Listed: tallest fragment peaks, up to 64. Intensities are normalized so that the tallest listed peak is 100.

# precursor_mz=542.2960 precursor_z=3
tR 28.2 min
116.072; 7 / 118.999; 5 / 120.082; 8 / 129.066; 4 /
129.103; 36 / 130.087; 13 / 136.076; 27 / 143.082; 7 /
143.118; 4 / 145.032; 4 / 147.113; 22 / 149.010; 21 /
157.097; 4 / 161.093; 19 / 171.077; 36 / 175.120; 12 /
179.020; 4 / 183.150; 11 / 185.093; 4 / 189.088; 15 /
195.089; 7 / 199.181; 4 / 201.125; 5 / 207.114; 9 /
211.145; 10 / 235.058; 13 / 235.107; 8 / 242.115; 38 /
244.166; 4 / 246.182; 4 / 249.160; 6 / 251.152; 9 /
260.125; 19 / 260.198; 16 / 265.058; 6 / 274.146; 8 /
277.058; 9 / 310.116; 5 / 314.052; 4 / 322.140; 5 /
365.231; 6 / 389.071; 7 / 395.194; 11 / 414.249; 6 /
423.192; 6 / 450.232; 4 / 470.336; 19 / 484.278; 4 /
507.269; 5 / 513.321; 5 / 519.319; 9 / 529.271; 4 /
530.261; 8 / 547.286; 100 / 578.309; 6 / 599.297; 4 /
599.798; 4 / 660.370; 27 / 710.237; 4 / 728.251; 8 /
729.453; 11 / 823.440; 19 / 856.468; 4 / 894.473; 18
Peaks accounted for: 129.103 = y1-18; 147.113 = y1; 130.087 = y1-17; 729.453 = y7; 251.152 = b2; 519.319 = y5; 365.231 = y7^2+; 578.309 = b6; 201.125 = y4-17^2+; 507.269 = b5; 246.182 = y2
Proposed peptide: LHGAQASGSSPITTAVK
Confidence in the match: highly likely
Error: +5.0 ppm; Matched intensity: 17%; Bond coverage: 7 of 16; From protein: Threonine synthase (thrC, Q1PUL7); Location: 273-289; Protein's organism: Kuenenia stuttgartiensis; Order not fixed by the main ion series: L1-H2, G3-Q5, S7-S10, P11-I12, T13-A15

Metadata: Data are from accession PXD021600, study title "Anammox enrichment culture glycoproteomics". Species in the dataset: Candidatus Kuenenia stuttgartensis and Candidatus Brocadia sapporoensis. Conditions of this sample: material: enrichment culture biomass. Proteins were proteolysed with trypsin. Fragmentation was carried out by HCD, with Q Exactive as the instrument.